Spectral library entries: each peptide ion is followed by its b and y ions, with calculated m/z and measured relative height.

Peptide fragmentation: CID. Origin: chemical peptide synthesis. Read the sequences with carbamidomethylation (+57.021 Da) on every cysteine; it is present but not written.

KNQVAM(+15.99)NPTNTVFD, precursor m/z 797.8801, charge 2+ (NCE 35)
243.1452	2	b2
281.1132	18	y2
371.2037	3	b3
380.1816	4	y3
450.2238	1	b8²⁺
470.2722	20	b4
481.2293	5	y4
500.7477	1	b9²⁺
541.3093	14	b5
557.7691	2	b10²⁺
595.2722	4	y5
608.2930	40	b11²⁺
657.8271	68	b12²⁺
688.3447	33	b6
696.3199	5	y6
731.3614	100	b13²⁺
802.3876	7	b7
899.4404	2	b8
907.4156	19	y8
1000.4880	15	b9
1054.4509	10	y9
1114.5310	21	b10
1125.4882	26	y10
1215.5786	16	b11
1224.5565	5	y11
1314.6471	39	b12
1352.6151	2	y12
1461.7155	1	b13
1466.6581	1	y13

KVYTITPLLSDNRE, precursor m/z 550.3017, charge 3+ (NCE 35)
196.1206	1	b3²⁺
228.1707	1	b2
267.1194	1	y4²⁺
303.1865	1	b5²⁺
304.1616	1	y2
310.6353	9	y5²⁺
353.7103	7	b6²⁺
367.1774	22	y6²⁺
391.2340	2	b3
402.2367	10	b7²⁺
418.2045	11	y3
458.7787	28	b8²⁺
472.2458	68	y8²⁺
492.2816	5	b4
515.3208	54	b9²⁺
522.7697	23	y9²⁺
533.2314	32	y4
558.8368	7	b10²⁺
579.3117	2	y10²⁺
605.3657	20	b5
616.3503	9	b11²⁺
620.2634	100	y5
629.8355	1	y11²⁺
673.3718	2	b12²⁺
706.4134	42	b6
711.3672	2	y12²⁺
733.3475	26	y6
751.4223	29	b13²⁺
760.9014	2	y13²⁺
803.4662	1	b7
846.4316	2	y7
916.5502	30	b8
943.4843	5	y8
1029.6343	4	b9
1044.5320	1	y9
1116.6664	1	b10
1157.6161	1	y10
1231.6932	1	b11
1258.6637	1	y11

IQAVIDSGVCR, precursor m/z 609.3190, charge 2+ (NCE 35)
175.1190	2	y1
242.1499	29	b2
313.1870	29	b3
335.1496	8	y2
347.1529	1	y6²⁺
412.2554	31	b4
434.2180	4	y3
453.2291	1	y8²⁺
488.7477	2	y9²⁺
491.2395	14	y4
525.3395	23	b5
552.7770	20	y10²⁺
578.2715	33	y5
640.3665	11	b6
693.2985	50	y6
727.3985	9	b7
784.4199	2	b8
806.3825	94	y7
883.4883	7	b9
905.4509	39	y8
976.4880	100	y9
1043.5190	5	b10
1104.5466	1	y10

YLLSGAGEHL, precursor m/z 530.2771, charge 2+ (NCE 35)
269.1608	2	y2
277.1547	42	b2
292.1454	1	y6²⁺
390.2387	12	b3
392.2034	6	y8²⁺
398.2034	1	y3
455.2249	11	y4
464.7298	9	b9²⁺
477.2708	8	b4
526.2620	1	y5
534.2922	1	b5
583.2834	23	y6
605.3293	6	b6
662.3508	1	b7
670.3155	51	y7
783.3995	100	y8
791.3934	1	b8
896.4836	3	y9
928.4523	1	b9

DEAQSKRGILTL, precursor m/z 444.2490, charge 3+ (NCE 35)
132.1019	6	y1
233.1496	6	y2
245.0768	16	b2
316.1139	5	b3
330.1534	2	b6²⁺
346.2336	1	y3
400.7713	9	y7²⁺
408.2039	1	b7²⁺
436.7147	1	b8²⁺
444.1725	1	b4
444.2873	1	y8²⁺
459.3177	1	y4
493.2567	3	b9²⁺
508.3166	6	y9²⁺
516.3392	1	y5
531.2045	1	b5
543.8351	58	y10²⁺
549.7988	25	b10²⁺
600.3226	100	b11²⁺
608.3564	2	y11²⁺
659.2995	1	b6
672.4403	1	y6
815.4006	1	b7
872.4221	1	b8
887.5673	1	y8
985.5061	1	b9
1086.6630	1	y10

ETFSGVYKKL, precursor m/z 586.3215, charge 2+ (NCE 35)
231.0975	7	b2
260.1969	33	y2
354.2262	3	y6²⁺
378.1660	3	b3
388.2918	18	y3
397.7422	12	y7²⁺
465.1980	5	b4
471.2764	60	y8²⁺
520.7742	100	b9²⁺
521.8002	56	y9²⁺
522.2195	56	b5
551.3552	48	y4
621.2878	7	b6
650.4236	9	y5
707.4450	36	y6
784.3512	7	b7
794.4771	35	y7
912.4462	14	b8
941.5455	27	y8
1040.5411	8	b9
1042.5931	1	y9

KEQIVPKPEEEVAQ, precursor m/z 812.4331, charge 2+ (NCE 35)
258.1448	4	b2
317.1819	1	y3
386.2034	2	b3
412.2554	1	b7²⁺
446.2245	1	y4
465.2324	1	y8²⁺
499.2875	15	b4
513.7587	1	y9²⁺
525.3031	1	b9²⁺
563.2930	3	y10²⁺
575.2672	2	y5
589.8244	1	b10²⁺
598.3559	81	b5
654.3457	4	b11²⁺
683.8643	1	y12²⁺
695.4086	6	b6
703.8799	21	b12²⁺
704.3098	21	y6
739.3985	41	b13²⁺
748.3856	45	y13²⁺
801.3625	16	y7
823.5036	8	b7
920.5564	1	b8
929.4575	3	y8
1026.5103	100	y9
1049.5990	5	b9
1125.5786	21	y10
1178.6416	3	b10
1238.6627	4	y11
1307.6842	6	b11
1366.7213	2	y12
1406.7526	11	b12
1477.7897	7	b13
1495.7639	4	y13

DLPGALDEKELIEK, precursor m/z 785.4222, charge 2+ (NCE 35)
229.1183	1	b2
276.1554	1	y2
326.1711	1	b3
383.1925	1	b4
389.2395	1	y3
454.2296	4	b5
470.2427	1	b9²⁺
502.2690	2	y8²⁺
502.3235	2	y4
534.7640	1	b10²⁺
558.8110	1	y9²⁺
567.3137	1	b6
591.3060	1	b11²⁺
594.3295	1	y10²⁺
622.8403	1	y11²⁺
631.3661	1	y5
647.8481	1	b12²⁺
671.3666	100	y12²⁺
682.3406	1	b7
712.3694	1	b13²⁺
727.9087	17	y13²⁺
759.4611	2	y6
811.3832	1	b8
888.5037	5	y7
939.4782	1	b9
1003.5306	7	y8
1068.5208	2	b10
1116.6146	6	y9
1181.6049	2	b11
1187.6519	1	y10
1244.6732	3	y11
1294.6890	3	b12
1341.7261	4	y12
1423.7314	2	b13

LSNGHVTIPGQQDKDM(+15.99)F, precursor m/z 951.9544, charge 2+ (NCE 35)
313.1216	1	y2
372.1878	1	b4
428.1486	1	y3
460.2534	1	b9²⁺
488.7642	1	b10²⁺
509.2467	5	b5
541.2346	1	y9²⁺
556.2436	6	y4
608.3151	11	b6
616.8228	1	b12²⁺
648.3005	1	y11²⁺
671.2705	4	y5
674.3362	1	b13²⁺
697.8347	1	y12²⁺
709.3628	12	b7
738.3837	1	b14²⁺
766.3641	5	y13²⁺
794.8749	10	y14²⁺
795.8972	12	b15²⁺
799.3291	2	y6
822.4468	56	b8
851.8963	10	y15²⁺
869.4149	13	b16²⁺
895.4124	4	y16²⁺
927.3876	2	y7
976.5211	1	b10
984.4091	3	y8
1081.4619	100	y9
1104.5796	3	b11
1194.5459	9	y10
1232.6382	4	b12
1295.5936	17	y11
1347.6652	6	b13
1394.6620	7	y12
1475.7601	2	b14
1588.7424	1	y14
1590.7871	1	b15
1702.7854	1	y15

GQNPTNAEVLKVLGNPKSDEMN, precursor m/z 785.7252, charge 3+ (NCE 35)
264.1013	1	y2
300.1302	3	b3
393.1439	1	y3
397.1830	1	b4
410.6789	1	y7²⁺
467.7004	1	y8²⁺
496.2111	1	y9²⁺
498.2307	1	b5
508.1708	1	y4
552.7531	1	y10²⁺
576.8040	1	b11²⁺
595.2028	1	y5
602.2874	1	y11²⁺
612.2736	1	b6
626.3383	1	b12²⁺
666.3348	3	y12²⁺
682.8802	5	b13²⁺
683.3107	5	b7
711.3910	3	b14²⁺
722.8768	1	y13²⁺
723.2978	1	y6
768.4125	4	b15²⁺
772.4111	1	y14²⁺
812.3533	1	b8
820.3505	4	y7
836.9324	1	y15²⁺
872.4509	4	y16²⁺
880.9863	1	b17²⁺
911.4218	1	b9
924.5023	1	b18²⁺
929.4724	3	y17²⁺
934.3935	3	y8
979.9962	2	y18²⁺
982.0158	2	b19²⁺
991.4149	8	y9
1024.5059	1	b10
1028.5226	99	y19²⁺
1046.5371	8	b20²⁺
1085.5441	100	y20²⁺
1104.4990	4	y10
1112.0574	26	b21²⁺
1152.6007	1	b11
1203.5674	1	y11
1251.6692	1	b12
1331.6624	1	y12
1364.7533	1	b13
1421.7747	1	b14
1535.8176	1	b15

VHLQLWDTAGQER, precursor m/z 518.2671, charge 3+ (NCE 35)
175.1190	1	y1
216.6137	1	y3²⁺
237.1346	6	b2
245.1244	1	y4²⁺
280.6430	3	y5²⁺
296.1843	1	b5²⁺
304.1616	5	y2
331.1668	13	y6²⁺
350.2187	3	b3
389.2239	27	b6²⁺
432.2201	6	y3
446.7374	11	b7²⁺
478.2773	6	b4
481.7200	8	y8²⁺
489.2416	100	y4
497.2613	27	b8²⁺
532.7798	22	b9²⁺
538.2620	1	y9²⁺
560.2787	21	y5
561.2905	11	b10²⁺
591.3613	21	b5
602.2913	1	y10²⁺
625.3198	6	b11²⁺
658.8333	1	y11²⁺
661.3264	12	y6
689.8411	4	b12²⁺
727.3628	1	y12²⁺
776.3533	13	y7
777.4406	15	b6
892.4676	7	b7
962.4326	1	y8
993.5153	2	b8
1064.5524	1	b9
1121.5739	1	b10